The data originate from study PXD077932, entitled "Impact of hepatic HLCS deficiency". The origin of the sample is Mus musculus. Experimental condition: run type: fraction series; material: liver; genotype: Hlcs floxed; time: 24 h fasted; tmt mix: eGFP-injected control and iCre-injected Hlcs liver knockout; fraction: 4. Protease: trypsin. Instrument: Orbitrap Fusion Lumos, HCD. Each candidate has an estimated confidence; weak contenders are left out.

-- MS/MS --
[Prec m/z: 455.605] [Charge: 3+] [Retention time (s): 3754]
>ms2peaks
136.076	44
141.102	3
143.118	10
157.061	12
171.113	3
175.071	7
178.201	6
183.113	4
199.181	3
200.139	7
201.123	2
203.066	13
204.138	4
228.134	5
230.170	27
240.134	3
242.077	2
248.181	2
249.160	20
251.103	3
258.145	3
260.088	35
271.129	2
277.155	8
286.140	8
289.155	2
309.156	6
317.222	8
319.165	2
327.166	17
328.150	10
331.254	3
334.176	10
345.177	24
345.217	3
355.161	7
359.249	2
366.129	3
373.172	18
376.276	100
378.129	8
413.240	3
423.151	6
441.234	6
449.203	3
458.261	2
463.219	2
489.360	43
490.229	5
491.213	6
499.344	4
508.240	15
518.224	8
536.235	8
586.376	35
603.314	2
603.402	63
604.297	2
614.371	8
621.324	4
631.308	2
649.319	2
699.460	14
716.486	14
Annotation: 376.28 [y1], 489.36 [y2], 603.40 [y3], 716.49 [y4], 203.07 [b2], 260.09 [b3], 373.17 [b4], 536.24 [b5], 649.32 [b6], 359.25 [y1-NH3], 586.38 [y3-NH3], 699.46 [y4-NH3], 242.08 [b3-H2O], 355.16 [b4-H2O], 518.22 [b5-H2O], 631.31 [b6-H2O], 175.07 [a2], 345.18 [a4], 508.24 [a5], 621.32 [a6], 143.12 [int(GI-CO)], 171.11 [int(GI)], 200.14 [int(IN-CO)], 228.13 [int(IN)], 249.16 [int(IY-CO)], 277.16 [int(IY)], 286.14 [int(DGI)], 334.18 [int(GIY)], 449.20 [int(DGIY)], 136.08 [imm(Y)], 230.17 [intact tag]
Proposed peptides:
* SDGIYIINLK[TMT6plex], confident
PTMs: a TMT 6/10/11-plex tag on K10 | Calculated mass: 1363.7914 Da | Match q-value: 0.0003 | Observed mass: 1363.793 Da